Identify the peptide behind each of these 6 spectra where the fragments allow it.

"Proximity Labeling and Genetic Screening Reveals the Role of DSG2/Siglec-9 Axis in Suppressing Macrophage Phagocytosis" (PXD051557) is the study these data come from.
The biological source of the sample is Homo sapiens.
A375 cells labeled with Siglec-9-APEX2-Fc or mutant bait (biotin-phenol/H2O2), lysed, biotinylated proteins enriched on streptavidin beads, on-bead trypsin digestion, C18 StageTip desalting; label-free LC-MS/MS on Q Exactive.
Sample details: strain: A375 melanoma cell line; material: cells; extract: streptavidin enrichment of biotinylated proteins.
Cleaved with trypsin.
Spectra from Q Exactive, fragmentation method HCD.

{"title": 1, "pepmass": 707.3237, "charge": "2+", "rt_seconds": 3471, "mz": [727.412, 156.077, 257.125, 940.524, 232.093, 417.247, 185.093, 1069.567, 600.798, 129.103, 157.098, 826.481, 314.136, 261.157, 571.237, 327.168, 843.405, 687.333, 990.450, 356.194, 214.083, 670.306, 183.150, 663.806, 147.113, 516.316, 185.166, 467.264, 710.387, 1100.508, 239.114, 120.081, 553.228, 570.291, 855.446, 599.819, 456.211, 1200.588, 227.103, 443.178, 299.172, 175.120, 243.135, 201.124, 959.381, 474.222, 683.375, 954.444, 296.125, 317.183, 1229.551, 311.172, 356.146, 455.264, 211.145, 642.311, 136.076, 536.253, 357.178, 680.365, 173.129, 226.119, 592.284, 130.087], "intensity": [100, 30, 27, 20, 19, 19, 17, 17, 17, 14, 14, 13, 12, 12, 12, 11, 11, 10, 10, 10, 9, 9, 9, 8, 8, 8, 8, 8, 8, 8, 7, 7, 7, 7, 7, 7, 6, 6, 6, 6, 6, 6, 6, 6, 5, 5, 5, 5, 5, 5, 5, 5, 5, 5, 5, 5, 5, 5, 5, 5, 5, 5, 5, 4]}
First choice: SPEEQC(cam)LDVVTH
Confidence: 99%
Fragment ions: 156.077 (y1), 257.125 (y2), 185.093 (b2), 157.098 (a2), 314.136 (b3), 571.237 (b5), 843.405 (y7), 356.194 (y3), 663.806 (y11^2+), 1100.508 (y9), 239.114 (y2-H2O), 553.228 (b5-H2O), 570.291 (y5), 443.178 (b4), 959.381 (b8), 683.375 (y6), 954.444 (y8-NH3), 296.125 (b3-H2O), 1229.551 (y10), 356.146 (int(PEE)), 455.264 (y4)

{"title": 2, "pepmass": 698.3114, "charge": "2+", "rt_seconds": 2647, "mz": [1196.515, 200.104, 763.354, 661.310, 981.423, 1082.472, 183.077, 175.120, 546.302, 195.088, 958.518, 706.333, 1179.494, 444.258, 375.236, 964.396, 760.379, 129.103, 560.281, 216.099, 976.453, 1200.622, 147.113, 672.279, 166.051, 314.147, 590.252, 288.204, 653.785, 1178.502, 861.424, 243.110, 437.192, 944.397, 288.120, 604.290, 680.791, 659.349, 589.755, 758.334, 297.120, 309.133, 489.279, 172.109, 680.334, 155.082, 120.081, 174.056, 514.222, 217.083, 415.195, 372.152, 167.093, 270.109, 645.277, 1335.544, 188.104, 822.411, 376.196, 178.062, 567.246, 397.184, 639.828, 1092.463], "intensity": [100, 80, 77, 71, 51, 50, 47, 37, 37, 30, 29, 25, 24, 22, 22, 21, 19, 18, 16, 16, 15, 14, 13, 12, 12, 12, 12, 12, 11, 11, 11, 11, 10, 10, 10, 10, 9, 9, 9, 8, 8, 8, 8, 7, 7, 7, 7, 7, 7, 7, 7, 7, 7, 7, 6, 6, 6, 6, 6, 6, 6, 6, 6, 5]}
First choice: AQNTW(diox)GC(cam)GNSLR
Confidence: 90%
Fragment ions: 1196.515 (y10), 200.104 (b2), 763.354 (y7), 981.423 (y8), 1082.472 (y9), 183.077 (b2-NH3), 175.120 (y1), 546.302 (y5), 706.333 (y6), 1179.494 (y10-NH3), 375.236 (y3), 964.396 (y8-NH3), 216.099 (int(NT)), 672.279 (b6-H2O), 314.147 (b3), 590.252 (y10-NH3^2+), 288.204 (y2), 653.785 (y11-H2O^2+), 1178.502 (y10-H2O), 243.110 (int(QN)), 589.755 (y10-H2O^2+), 297.120 (b3-NH3), 489.279 (y4), 172.109 (a2), 415.195 (b4), 188.104 (int(NT-CO)), 397.184 (b4-H2O)

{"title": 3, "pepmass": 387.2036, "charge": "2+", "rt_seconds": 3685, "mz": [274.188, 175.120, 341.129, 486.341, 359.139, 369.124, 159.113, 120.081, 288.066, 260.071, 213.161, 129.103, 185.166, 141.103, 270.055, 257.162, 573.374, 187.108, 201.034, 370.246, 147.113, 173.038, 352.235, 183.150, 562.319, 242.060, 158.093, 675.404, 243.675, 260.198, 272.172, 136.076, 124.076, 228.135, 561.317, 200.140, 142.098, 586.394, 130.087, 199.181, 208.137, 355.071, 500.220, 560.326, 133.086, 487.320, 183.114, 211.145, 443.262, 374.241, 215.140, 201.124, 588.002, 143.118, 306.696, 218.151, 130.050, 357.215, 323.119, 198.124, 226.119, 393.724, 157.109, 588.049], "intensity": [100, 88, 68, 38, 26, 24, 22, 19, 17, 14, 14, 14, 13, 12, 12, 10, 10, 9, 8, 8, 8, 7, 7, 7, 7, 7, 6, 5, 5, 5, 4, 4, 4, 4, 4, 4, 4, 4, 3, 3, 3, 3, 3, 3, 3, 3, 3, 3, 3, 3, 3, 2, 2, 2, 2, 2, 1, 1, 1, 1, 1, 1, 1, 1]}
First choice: C(pyrocam)GSVLVR
Confidence: 25%
Fragment ions: 274.188 (y2), 175.120 (y1), 486.341 (y4), 369.124 (b4-H2O), 159.113 (int(SV-CO)), 288.066 (b3), 260.071 (a3), 213.161 (int(VL)), 185.166 (int(VL-CO)), 270.055 (b3-H2O), 257.162 (y2-NH3), 573.374 (y5), 187.108 (int(SV)), 201.034 (b2), 370.246 (y3-NH3), 173.038 (a2), 158.093 (y1-NH3), 243.675 (y4^2+), 500.220 (b5), 306.696 (y6-H2O^2+), 357.215 (int(GSVL)), 157.109 (y1-H2O)

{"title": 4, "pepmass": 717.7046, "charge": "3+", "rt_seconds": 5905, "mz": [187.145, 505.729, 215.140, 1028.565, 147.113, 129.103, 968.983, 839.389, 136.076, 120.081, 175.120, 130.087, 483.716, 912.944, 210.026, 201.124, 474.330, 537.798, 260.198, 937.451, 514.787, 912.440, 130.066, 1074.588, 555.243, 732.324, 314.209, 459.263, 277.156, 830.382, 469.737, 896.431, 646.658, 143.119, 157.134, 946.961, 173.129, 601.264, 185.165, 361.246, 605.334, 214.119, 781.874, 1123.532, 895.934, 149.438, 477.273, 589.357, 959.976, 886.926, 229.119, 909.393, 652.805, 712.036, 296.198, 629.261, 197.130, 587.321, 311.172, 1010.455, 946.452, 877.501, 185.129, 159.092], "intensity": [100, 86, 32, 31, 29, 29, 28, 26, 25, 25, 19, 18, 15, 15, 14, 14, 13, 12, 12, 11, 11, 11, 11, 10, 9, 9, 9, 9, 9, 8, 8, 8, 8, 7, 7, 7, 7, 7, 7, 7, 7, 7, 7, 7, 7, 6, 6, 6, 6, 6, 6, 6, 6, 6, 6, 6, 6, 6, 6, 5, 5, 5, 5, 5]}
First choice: TILSNQTVDIPENVDITLK with a potassium ion in place of a proton (+37.956 Da) (unlocalised)
Confidence: 90%
Fragment ions: 187.145 (a2), 215.140 (b2), 1028.565 (y9), 147.113 (y1), 129.103 (y1-H2O), 968.983 (y17^2+), 130.087 (y1-NH3), 912.944 (y16^2+ iso1), 474.330 (y4), 260.198 (y2), 514.787 (y9^2+), 912.440 (y16^2+), 555.243 (int(PENVD)), 314.209 (int(ILS)), 361.246 (y3), 589.357 (y5), 959.976 (y17-H2O^2+), 712.036 (p-NH3^3+), 296.198 (int(ILS-H2O)), 197.130 (b2-H2O), 1010.455 (b9)

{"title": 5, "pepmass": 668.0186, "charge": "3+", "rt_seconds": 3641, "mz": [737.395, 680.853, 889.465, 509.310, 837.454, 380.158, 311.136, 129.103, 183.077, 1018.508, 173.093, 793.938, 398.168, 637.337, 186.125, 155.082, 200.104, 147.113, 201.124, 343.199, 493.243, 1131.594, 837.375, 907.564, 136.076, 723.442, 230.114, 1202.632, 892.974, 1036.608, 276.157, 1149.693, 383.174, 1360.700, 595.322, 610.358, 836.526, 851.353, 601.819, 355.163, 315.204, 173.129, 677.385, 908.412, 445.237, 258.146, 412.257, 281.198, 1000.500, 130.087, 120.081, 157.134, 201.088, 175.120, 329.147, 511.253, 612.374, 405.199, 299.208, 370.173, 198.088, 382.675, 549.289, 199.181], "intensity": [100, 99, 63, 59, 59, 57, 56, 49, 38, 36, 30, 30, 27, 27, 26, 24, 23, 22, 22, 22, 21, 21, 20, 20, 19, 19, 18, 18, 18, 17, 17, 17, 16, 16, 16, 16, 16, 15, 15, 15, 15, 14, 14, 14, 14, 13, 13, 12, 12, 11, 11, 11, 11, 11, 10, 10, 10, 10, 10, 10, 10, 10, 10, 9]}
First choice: no reliable match

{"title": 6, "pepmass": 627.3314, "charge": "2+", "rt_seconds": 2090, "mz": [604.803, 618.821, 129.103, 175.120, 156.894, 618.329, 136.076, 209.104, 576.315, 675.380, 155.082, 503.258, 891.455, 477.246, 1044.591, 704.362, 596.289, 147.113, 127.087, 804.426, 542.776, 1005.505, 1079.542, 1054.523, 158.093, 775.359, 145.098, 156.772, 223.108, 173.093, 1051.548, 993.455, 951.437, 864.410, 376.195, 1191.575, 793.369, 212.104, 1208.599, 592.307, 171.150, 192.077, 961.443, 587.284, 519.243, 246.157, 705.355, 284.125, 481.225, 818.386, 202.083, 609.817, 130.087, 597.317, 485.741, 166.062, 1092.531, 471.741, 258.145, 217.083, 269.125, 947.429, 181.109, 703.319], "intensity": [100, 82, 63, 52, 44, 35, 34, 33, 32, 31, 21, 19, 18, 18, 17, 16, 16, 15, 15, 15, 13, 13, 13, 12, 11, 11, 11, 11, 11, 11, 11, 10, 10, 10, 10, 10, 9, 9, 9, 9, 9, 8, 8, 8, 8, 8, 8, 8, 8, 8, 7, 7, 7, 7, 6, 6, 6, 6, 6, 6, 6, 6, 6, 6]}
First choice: GPGGPR(me2)GGLGGGMR
Confidence: 40%
Fragment ions: 618.821 (p-NH3^2+), 175.120 (y1), 618.329 (p-H2O^2+), 155.082 (b2), 127.087 (a2), 1079.542 (b13), 158.093 (y1-NH3), 1051.548 (a13), 212.104 (b3), 269.125 (b4)